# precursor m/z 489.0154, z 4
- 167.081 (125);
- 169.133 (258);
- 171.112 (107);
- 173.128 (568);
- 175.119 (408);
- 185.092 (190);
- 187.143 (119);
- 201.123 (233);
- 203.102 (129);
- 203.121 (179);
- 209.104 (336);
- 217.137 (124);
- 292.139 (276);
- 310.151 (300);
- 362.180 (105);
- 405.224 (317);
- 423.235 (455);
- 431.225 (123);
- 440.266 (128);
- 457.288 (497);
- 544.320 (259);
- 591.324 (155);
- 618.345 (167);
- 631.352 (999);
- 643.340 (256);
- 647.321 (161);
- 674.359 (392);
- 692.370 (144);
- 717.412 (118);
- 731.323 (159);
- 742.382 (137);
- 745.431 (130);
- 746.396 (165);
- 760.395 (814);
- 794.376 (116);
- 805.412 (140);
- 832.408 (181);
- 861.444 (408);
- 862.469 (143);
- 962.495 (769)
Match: AHTLPATVSLTTESSPGKR
Est. probability: 99%
Modifications: none; Calculated mass: 1952.0327 Da; Mass error: -0.1 ppm; Intensity explained: 76%; Cleavages seen: 12 of 18; Neutral mass: 1952.032 Da
Identified fragments:
y1: 175.12
y4: 457.29
y5: 544.32
y6: 631.35
y7: 760.40
y8: 861.44
y8++: 431.23
y9: 962.50
b2: 209.10
b3: 310.15
b4: 423.24
b6: 591.32
b7: 692.37
y4-NH3: 440.27
y7-H2O: 742.38
b3-H2O: 292.14
b4-H2O: 405.22
b7-H2O: 674.36
SP-H2O internal: 167.08
TV-CO internal: 173.13
SP internal: 185.09
TV internal: 201.12
TT internal: 203.10

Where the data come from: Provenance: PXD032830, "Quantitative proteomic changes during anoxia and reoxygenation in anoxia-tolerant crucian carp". Protease used: trypsin. The experiment used Q Exactive as its mass spectrometer.